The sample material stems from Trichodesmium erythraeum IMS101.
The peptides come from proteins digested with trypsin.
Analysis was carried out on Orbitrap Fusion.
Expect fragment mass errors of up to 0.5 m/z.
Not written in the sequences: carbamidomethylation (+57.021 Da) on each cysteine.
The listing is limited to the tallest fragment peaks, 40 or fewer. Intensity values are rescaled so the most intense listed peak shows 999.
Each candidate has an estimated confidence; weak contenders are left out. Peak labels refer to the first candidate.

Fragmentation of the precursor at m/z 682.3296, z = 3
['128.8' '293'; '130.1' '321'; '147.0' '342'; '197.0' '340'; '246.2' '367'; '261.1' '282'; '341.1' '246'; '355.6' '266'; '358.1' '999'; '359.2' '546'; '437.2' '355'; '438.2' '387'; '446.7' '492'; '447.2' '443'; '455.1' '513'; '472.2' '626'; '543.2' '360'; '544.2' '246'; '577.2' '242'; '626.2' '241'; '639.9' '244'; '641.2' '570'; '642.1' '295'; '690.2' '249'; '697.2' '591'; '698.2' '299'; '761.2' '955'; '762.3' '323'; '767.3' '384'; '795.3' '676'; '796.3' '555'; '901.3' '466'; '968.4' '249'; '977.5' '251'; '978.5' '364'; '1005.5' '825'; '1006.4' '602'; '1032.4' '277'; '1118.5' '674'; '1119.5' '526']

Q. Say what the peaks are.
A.
y1	147.0
y2	261.1
y3-NH3	341.1
y3	358.1
b4	455.1
y4	472.2
y5	543.2
b5	641.2
b5 13C	642.1
y6	690.2
y7	761.2
y7 13C	762.3
b7	901.3

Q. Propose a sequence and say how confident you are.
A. LGHM[+15.9949]WPYINGVAM[+15.9949]ANPNK (confidence 0.99)

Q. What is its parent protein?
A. Transketolase-like (Tery_0721, Q118C1), residues 145 to 162.

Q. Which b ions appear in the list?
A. b4, b5 and b7.

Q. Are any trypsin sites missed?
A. No missed sites.